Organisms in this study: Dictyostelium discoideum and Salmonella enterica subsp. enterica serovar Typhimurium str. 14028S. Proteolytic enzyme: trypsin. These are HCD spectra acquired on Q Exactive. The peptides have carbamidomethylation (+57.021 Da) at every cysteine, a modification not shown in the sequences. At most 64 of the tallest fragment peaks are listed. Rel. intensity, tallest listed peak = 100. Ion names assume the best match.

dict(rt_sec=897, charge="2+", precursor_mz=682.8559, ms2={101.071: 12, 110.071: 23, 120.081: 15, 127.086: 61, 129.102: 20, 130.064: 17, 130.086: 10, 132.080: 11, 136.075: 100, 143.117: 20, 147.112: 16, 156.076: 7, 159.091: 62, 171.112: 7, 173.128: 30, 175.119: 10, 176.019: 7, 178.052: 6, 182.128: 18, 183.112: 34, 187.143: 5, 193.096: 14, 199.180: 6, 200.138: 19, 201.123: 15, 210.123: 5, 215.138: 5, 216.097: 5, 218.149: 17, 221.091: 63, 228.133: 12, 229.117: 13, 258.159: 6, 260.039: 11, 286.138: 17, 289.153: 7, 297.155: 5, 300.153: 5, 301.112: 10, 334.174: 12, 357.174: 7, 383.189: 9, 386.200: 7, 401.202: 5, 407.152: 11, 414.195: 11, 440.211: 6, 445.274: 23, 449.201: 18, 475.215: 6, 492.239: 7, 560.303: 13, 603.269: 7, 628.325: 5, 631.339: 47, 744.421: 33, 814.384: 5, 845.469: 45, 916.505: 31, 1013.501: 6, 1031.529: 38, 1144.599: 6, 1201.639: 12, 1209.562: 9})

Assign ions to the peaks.
147.112 -> y1, 218.149 -> y2, 445.274 -> y4, 560.303 -> y5, 631.339 -> y6, 744.421 -> y7, 845.469 -> y8, 916.505 -> y9, 1031.529 -> y10, 1201.639 -> y12, 221.091 -> b2, 334.174 -> b3, 449.201 -> b4, 129.102 -> y1-H2O, 130.086 -> y1-NH3, 200.138 -> y2-H2O, 201.123 -> y2-NH3, 603.269 -> b6-H2O, 193.096 -> a2, 143.117 -> int GL-CO, 171.112 -> int GL, 187.143 -> int TI-CO, 215.138 -> int TI, 228.133 -> int NI, 229.117 -> int LD, 286.138 -> int GLD, 300.153 -> int LDA, 301.112 -> int ADN, 357.174 -> int GLDA, 401.202 -> int LDAT, 414.195 -> int IADN, 136.075 -> imm(Y)

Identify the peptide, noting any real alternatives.
YGLDATIADNIAK (prob. 0.99)